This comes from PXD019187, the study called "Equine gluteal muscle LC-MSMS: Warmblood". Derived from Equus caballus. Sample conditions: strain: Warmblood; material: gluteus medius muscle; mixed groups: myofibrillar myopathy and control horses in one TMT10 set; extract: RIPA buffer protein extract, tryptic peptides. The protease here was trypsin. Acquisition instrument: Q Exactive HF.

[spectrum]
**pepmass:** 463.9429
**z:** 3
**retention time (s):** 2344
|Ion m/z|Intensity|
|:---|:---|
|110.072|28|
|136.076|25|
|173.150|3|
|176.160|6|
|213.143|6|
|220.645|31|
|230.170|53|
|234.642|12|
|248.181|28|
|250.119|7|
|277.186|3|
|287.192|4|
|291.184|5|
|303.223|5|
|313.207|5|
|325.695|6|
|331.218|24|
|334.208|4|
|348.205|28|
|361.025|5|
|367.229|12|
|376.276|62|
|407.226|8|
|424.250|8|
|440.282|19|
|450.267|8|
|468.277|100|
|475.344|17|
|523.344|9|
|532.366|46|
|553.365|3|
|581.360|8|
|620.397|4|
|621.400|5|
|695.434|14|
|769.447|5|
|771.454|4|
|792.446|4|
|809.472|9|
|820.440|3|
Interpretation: [TMT6plex]-HAGSLLNHRR
Estimated probability: 0.55
Peaks accounted for:
- y3, 468.277
- cleaved tag, 230.170
- immonium H, 110.072
- b5++, 348.205
- y2, 331.218
- b1, 367.229
- y3++, 234.642
- y3-H2O, 450.267
- y2-H2O, 313.207